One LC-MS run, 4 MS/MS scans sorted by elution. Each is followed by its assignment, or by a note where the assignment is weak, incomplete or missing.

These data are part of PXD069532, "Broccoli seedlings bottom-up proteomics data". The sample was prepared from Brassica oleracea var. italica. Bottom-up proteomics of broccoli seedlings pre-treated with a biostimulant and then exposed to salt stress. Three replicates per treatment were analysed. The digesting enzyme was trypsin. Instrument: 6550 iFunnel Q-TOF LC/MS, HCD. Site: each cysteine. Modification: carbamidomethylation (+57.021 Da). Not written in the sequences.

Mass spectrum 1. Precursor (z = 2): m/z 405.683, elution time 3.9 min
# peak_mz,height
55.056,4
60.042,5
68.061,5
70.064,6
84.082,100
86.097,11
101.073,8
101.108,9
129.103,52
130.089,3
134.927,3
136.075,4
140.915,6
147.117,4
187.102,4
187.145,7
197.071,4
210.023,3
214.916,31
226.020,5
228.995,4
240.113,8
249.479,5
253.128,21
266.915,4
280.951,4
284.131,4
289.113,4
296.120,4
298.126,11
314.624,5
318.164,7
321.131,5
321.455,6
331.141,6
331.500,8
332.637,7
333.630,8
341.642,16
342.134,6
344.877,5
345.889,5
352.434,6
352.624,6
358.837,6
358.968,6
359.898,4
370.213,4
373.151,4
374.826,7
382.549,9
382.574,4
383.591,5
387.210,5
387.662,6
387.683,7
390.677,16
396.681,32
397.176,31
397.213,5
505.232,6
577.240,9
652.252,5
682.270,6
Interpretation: not identified

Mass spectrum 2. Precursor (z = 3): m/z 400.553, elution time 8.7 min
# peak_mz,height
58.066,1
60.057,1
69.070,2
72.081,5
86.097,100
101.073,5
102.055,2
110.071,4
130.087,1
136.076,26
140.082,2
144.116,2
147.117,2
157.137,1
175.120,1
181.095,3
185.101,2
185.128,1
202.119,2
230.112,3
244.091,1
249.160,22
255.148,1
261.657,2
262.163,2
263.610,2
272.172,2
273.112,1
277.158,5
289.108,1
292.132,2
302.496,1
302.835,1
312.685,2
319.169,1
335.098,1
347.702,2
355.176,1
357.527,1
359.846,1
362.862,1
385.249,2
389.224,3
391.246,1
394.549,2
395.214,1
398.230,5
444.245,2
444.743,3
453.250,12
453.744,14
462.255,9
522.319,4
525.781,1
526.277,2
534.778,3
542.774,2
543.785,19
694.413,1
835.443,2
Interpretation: IYQTATHLPR
Est. probability: 99%
Mods: none
Intensity explained: 79%
Bonds covered: 8 of 9
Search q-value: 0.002
Identified fragments: 175.120 -> y1 | 272.172 -> y2 | 385.249 -> y3 | 522.319 -> y4 | 261.657 -> y4^2 | 694.413 -> y6 | 347.702 -> y6^2 | 398.230 -> y7^2 | 462.255 -> y8^2 | 543.785 -> y9^2 | 362.862 -> y9^3 | 277.158 -> b2 | 255.148 -> y2-17 | 389.224 -> y7-18^2 | 453.250 -> y8-18^2 | 453.744 -> y8-17^2 | 534.778 -> y9-18^2 | 249.160 -> a2 | 394.549 -> parent-18^3 | 202.119 -> int. QT-28 | 230.112 -> int. QT | 86.097 -> imm(L/I) | 110.071 -> imm(H) | 136.076 -> imm(Y)

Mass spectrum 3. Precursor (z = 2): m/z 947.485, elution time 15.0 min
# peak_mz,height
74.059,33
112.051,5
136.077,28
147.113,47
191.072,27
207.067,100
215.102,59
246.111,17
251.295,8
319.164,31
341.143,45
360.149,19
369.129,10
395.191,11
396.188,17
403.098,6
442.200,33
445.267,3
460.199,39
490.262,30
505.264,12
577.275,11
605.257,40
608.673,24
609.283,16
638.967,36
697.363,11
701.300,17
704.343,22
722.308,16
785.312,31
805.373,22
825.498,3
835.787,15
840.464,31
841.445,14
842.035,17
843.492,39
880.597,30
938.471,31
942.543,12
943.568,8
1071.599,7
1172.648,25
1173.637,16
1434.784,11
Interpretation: [+42.0106]-ATSGTYVTEVPLKGTAEK
Est. probability: 90%
Mods: acetylation on the N-terminus
Intensity explained: 41%
Bonds covered: 7 of 17
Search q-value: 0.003
Identified fragments: 147.113 -> y1 | 505.264 -> y5 | 843.492 -> y8 | 1071.599 -> y10 | 1172.648 -> y11 | 1434.784 -> y13 | 215.102 -> b2 | 460.199 -> b5 | 341.143 -> b4-18 | 442.200 -> b5-18 | 605.257 -> b6-18 | 805.373 -> b8-18 | 74.059 -> imm(T) | 136.077 -> imm(Y)

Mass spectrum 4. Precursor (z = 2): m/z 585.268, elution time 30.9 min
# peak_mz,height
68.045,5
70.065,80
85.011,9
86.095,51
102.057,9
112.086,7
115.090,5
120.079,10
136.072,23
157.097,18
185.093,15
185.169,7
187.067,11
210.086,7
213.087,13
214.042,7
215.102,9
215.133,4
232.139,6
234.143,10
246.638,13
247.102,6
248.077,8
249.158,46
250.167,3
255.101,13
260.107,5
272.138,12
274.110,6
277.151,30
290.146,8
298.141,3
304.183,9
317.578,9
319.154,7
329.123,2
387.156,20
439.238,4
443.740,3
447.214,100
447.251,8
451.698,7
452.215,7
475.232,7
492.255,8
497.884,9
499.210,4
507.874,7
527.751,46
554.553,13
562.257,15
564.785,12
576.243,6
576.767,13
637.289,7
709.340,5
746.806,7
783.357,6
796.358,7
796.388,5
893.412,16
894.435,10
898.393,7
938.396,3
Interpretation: DRDQYPYGR
Est. probability: 85%
Mods: none
Intensity explained: 25%
Bonds covered: 5 of 8
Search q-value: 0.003
Identified fragments: 232.139 -> y2 | 492.255 -> y4 | 898.393 -> y7 | 527.751 -> y8^2 | 272.138 -> b2 | 387.156 -> b3 | 938.396 -> b7 | 475.232 -> y4-17 | 576.767 -> parent-17^2 | 70.065 -> imm(P) | 112.086 -> imm(R-17)